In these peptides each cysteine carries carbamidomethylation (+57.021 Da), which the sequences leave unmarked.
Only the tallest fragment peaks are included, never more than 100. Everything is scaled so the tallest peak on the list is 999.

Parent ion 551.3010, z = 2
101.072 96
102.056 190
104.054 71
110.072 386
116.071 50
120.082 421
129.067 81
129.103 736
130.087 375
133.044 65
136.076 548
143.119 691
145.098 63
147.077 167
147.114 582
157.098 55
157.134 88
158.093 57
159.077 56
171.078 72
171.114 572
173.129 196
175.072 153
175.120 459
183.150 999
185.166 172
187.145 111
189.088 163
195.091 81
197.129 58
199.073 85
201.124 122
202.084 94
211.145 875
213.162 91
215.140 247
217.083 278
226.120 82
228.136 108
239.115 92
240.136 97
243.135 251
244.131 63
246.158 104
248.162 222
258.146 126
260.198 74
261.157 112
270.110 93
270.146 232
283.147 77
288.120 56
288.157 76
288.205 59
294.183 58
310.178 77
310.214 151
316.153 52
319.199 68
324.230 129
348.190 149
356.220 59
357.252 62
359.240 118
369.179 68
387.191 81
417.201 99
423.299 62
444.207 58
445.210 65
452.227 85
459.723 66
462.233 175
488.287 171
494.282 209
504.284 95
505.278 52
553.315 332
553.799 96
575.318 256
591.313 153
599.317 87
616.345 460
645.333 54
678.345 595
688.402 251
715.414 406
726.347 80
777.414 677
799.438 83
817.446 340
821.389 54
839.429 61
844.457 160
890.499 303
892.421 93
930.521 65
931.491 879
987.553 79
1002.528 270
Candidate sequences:
1. VASEVQELAR (99%)
Chemical formula: C46H80N14O17 | Calculated mass: 1100.5826 Da | Error: +4.4 ppm | Backbone bonds with an ion: 9 of 9 | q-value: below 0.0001 | Order not fixed by the main ion series: none
Fragment ions: 175.12 y_1; 246.16 y_2; 359.24 y_3; 488.29 y_4; 616.35 y_5; 715.41 y_6; 844.46 y_7; 931.49 y_8; 1002.53 y_9; 171.11 b_2; 258.15 b_3; 387.19 b_4; 158.09 y_1-NH3; 599.32 y_5-NH3; 240.14 b_3-H2O; 369.18 b_4-H2O; 143.12 a_2; 270.11 internal ASE-H2O; 288.12 internal ASE; 316.15 internal SEV; 101.07 Q immonium; 102.06 E immonium
Looks chimeric with: LPIVSSGGAATK/2 at m/z 550.82, with 147.11 y_1; 211.15 b_2; 248.16 y_2; 319.20 y_3; 324.23 b_3; 423.30 b_4; 504.28 y_6; 591.31 y_7; 678.35 y_8; 777.41 y_9; 890.50 y_10; 987.55 y_11

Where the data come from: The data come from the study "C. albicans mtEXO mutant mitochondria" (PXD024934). The sample under study is from Candida albicans. Experimental condition: material: isolated mitochondria; extract: FASP trypsin digest. The enzyme used for digestion was trypsin. Recorded with HCD fragmentation (instrument: LTQ Orbitrap Elite).